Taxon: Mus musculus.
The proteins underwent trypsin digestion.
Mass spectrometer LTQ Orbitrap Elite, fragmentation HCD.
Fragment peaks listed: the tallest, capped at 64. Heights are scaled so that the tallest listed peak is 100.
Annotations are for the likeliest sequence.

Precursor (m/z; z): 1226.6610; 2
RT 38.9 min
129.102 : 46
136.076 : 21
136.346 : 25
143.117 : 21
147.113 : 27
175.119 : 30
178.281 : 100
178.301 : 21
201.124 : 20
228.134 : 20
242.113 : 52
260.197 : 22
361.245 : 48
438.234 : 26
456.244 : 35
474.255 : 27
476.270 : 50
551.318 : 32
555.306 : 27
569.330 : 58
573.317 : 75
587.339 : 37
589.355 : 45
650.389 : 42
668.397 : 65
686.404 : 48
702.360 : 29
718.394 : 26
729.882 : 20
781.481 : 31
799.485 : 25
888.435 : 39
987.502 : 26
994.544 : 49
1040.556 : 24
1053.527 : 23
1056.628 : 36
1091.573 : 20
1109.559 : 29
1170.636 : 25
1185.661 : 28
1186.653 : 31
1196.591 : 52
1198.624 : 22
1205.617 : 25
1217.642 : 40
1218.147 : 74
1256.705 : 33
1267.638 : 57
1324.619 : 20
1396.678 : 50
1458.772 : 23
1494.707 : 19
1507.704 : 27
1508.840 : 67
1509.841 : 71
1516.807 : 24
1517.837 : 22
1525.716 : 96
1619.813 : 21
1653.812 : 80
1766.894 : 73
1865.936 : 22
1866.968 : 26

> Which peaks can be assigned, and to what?
y1 +K 147.113, y2 +I 260.197, y3 +T 361.245, y4 +D 476.270, y5 +L 589.355, y6 +E 718.394, y8 +YL 994.544, y9 +D 1109.559, y10 +S 1196.591, y11 +A 1267.638, y12 +E 1396.678, y13 +E 1525.716, y14 +K 1653.812, y15 +L 1766.894, y18++ +TLV 1040.556, b5 474.255, b6 +L 587.339, b7 +V 686.404, b8 +L 799.485, b10 +KE 1056.628, b11 +E 1185.661, b12 +A 1256.705, b14 +SD 1458.772, b14++ 729.882, y1-H2O 129.102, y9-H2O 1091.573, y13-H2O 1507.704, b3-H2O 242.113, b5-H2O 456.244, b6-H2O 569.330, b7-H2O 668.397, b8-H2O 781.481, precursor-H2O++ 1217.642, precursor-NH3++ 1218.147, imm(Y) 136.076

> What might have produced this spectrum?
GTTITLVLKEEASDYLELDTIK (prob. 99%)

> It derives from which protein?
Endoplasmin (Hsp90b1, P08113), residues 244 to 265.

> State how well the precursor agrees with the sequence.
The calculated m/z comes out at 1226.6571, for an error of +3.2 ppm.

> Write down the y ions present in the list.
y1, y2, y3, y4, y5, y6, y8, y9, y10, y11, y12, y13, y14, y15 and y18.

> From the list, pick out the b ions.
b5, b6, b7, b8, b10, b11, b12 and b14.